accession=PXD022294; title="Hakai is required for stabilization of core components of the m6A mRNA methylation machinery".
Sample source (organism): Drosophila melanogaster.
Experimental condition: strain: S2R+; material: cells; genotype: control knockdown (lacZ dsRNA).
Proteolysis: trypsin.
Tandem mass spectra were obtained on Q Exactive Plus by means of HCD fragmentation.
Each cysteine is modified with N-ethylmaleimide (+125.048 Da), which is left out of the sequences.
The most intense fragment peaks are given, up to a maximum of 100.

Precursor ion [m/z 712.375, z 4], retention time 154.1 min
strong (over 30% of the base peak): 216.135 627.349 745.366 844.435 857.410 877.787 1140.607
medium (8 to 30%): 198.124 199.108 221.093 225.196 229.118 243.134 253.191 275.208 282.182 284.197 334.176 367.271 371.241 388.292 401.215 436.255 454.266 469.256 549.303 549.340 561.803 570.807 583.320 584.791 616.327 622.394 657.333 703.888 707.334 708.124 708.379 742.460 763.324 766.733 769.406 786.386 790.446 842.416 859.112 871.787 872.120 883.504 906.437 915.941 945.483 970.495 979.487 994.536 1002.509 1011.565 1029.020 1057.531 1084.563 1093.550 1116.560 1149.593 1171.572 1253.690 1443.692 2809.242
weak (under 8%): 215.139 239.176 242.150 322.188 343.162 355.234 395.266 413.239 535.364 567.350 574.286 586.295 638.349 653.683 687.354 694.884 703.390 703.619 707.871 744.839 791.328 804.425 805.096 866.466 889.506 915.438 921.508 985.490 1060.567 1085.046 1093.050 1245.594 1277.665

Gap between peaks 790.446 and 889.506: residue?
The gap comes to 99.060. The residue that fits is valine (V), residue mass 99.068.

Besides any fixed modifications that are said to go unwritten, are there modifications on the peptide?
No.

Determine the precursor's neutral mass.
From (m/z − 1.00728) × 4 we get 2845.471 Da.

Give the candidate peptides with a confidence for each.
1. SKGYIIQVKEEKPTENGTVEFFFR 99%

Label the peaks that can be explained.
[(322.19, "y2"), (469.26, "y3"), (616.33, "y4"), (745.37, "y5"), (844.44, "y6"), (945.48, "y7"), (1002.51, "y8"), (1245.59, "y10"), (1443.69, "y12"), (915.44, "y15 2+"), (979.49, "y16 2+"), (1029.02, "y17 2+"), (1093.05, "y18 2+"), (1149.59, "y19 2+"), (766.73, "y19 3+"), (804.43, "y20 3+"), (877.79, "y22 3+"), (216.14, "b2"), (549.30, "b5"), (790.45, "b7"), (889.51, "b8"), (638.35, "b11 2+"), (906.44, "y15-H2O 2+"), (198.12, "b2-H2O"), (199.11, "b2-NH3"), (436.26, "b8-H2O 2+"), (707.87, "precursor-H2O 4+"), (708.12, "precursor-NH3 4+"), (221.09, "int GY"), (229.12, "int VE"), (242.15, "int IQ"), (334.18, "int GYI"), (355.23, "int IIQ"), (708.38, "precursor-NH3 4+ isotope"), (915.94, "y15 2+ isotope"), (1093.55, "y18 2+ isotope")]
Probable second peptide in the scan: GILEQNFSFLKK/2 at m/z 712.40, with y2 275.21, b3 284.20, y3 388.29, b4 413.24, y4 535.36, y5 622.39, y7 883.50, y8 1011.57, y9 1140.61, y10 1253.69